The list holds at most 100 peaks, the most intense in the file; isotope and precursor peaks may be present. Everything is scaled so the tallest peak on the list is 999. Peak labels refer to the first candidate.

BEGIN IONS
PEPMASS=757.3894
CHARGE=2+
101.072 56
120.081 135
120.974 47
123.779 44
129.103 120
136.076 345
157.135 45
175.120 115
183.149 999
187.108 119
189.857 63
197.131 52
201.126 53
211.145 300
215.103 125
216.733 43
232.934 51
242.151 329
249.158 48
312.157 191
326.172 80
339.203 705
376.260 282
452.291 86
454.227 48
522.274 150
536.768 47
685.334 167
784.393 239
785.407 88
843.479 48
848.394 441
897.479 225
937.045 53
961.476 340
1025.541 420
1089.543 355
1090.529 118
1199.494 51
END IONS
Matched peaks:
y1 +R 175.120
y4 +LM(+15.99)S 522.274
y5 +Y 685.334
y6 +Y 848.394
y7 +L 961.476
y8 +Q 1089.543
b2 +VD 215.103
b3 +P 312.157
y8-CH4SO 1025.541
y8-NH3++ 536.768
a2 187.108
internal DPI 326.172
internal PIQ 339.203
internal PIQL 452.291
Q immonium 101.072
Y immonium 136.076
Proposed sequence: VDPIQLYYLM(+15.99)SR (99%)
Chemical formula: C69H108N16O20S; Theoretical neutral mass: 1512.7647 Da; Precursor mass error: -0.3 ppm; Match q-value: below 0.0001; Organism: Bacillus subtilis; Neutral mass: 1512.764 Da

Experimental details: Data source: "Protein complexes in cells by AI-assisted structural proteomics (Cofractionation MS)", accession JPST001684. Derived from Bacillus subtilis subsp. subtilis str. 168. Sample conditions: strain: 168. Protease used: trypsin. Mass spectrometer: Q Exactive.